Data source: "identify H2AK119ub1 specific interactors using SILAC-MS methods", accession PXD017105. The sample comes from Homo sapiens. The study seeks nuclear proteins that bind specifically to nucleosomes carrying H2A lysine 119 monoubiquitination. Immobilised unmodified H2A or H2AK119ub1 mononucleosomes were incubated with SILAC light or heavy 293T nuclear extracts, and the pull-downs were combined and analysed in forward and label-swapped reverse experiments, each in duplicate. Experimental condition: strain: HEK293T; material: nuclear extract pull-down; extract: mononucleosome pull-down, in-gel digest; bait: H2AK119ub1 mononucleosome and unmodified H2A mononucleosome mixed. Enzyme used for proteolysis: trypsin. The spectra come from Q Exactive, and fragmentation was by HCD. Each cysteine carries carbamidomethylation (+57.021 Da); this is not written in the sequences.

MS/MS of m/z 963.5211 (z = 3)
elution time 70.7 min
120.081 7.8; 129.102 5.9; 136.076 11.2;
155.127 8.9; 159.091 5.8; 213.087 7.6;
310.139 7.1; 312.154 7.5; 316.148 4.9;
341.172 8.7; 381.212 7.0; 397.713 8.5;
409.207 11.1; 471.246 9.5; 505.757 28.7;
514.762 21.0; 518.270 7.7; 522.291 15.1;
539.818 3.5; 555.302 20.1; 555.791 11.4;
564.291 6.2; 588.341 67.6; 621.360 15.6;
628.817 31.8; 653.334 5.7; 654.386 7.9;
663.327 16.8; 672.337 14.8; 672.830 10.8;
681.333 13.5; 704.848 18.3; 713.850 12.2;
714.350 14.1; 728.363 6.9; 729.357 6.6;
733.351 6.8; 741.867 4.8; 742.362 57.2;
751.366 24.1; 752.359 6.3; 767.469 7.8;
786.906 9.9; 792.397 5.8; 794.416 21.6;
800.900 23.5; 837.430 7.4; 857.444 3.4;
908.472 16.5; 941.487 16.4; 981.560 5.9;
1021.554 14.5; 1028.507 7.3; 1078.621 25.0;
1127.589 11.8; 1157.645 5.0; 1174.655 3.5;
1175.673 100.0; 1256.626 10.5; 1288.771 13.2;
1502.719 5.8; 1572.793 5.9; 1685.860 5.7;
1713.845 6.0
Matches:
  VR[Label:13C(6)15N(4)]DHYIFSVESTGVLPPDVLVSEAIK[Label:13C(6)15N(2)] 99%
Mods: a heavy SILAC label on R2 and a heavy SILAC label on K26; Chemical formula: C119[13C]12H208N26[15N]6O40; Theoretical neutral mass: 2887.5450 Da; Precursor error: -1.2 ppm; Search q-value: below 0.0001; Taxon: Homo sapiens; Measured neutral mass: 2887.541 Da; Order taken from the database: V1-D3, T12-G13, D18-V19, V21-I25
What each peak is:
120.081 7.8 [imm F]; 129.102 5.9 [unknown]; 136.076 11.2 [imm Y];
155.127 8.9 [y1+]; 159.091 5.8 [unknown]; 213.087 7.6 [int PD];
310.139 7.1 [int PPD]; 312.154 7.5 [int PDV]; 316.148 4.9 [int SVE];
341.172 8.7 [b5++]; 381.212 7.0 [b3+]; 397.713 8.5 [b6++];
409.207 11.1 [int PPDV]; 471.246 9.5 [b7++]; 505.757 28.7 [b8-H2O++];
514.762 21.0 [b8++]; 518.270 7.7 [b4+]; 522.291 15.1 [int PPDVL];
539.818 3.5 [y10++]; 555.302 20.1 [unknown]; 555.791 11.4 [unknown];
564.291 6.2 [b9++]; 588.341 67.6 [y11++]; 621.360 15.6 [int PPDVLV];
628.817 31.8 [b10++]; 653.334 5.7 [a5+]; 654.386 7.9 [y6+];
663.327 16.8 [b5-H2O+]; 672.337 14.8 [b11++]; 672.830 10.8 [unknown];
681.333 13.5 [b5+]; 704.848 18.3 [unknown]; 713.850 12.2 [b12-H2O++];
714.350 14.1 [b12-NH3++]; 728.363 6.9 [unknown]; 729.357 6.6 [unknown];
733.351 6.8 [unknown]; 741.867 4.8 [unknown]; 742.362 57.2 [b13-H2O++];
751.366 24.1 [b13++]; 752.359 6.3 [unknown]; 767.469 7.8 [y7+];
786.906 9.9 [unknown]; 792.397 5.8 [b14-NH3++]; 794.416 21.6 [b6+];
800.900 23.5 [b14++]; 837.430 7.4 [unknown]; 857.444 3.4 [b15++];
908.472 16.5 [unknown]; 941.487 16.4 [b7+]; 981.560 5.9 [y9+];
1021.554 14.5 [unknown]; 1028.507 7.3 [b8+]; 1078.621 25.0 [y10+];
1127.589 11.8 [b9+]; 1157.645 5.0 [unknown]; 1174.655 3.5 [unknown];
1175.673 100.0 [y11+]; 1256.626 10.5 [b10+]; 1288.771 13.2 [y12+];
1502.719 5.8 [unknown]; 1572.793 5.9 [unknown]; 1685.860 5.7 [unknown];
1713.845 6.0 [unknown]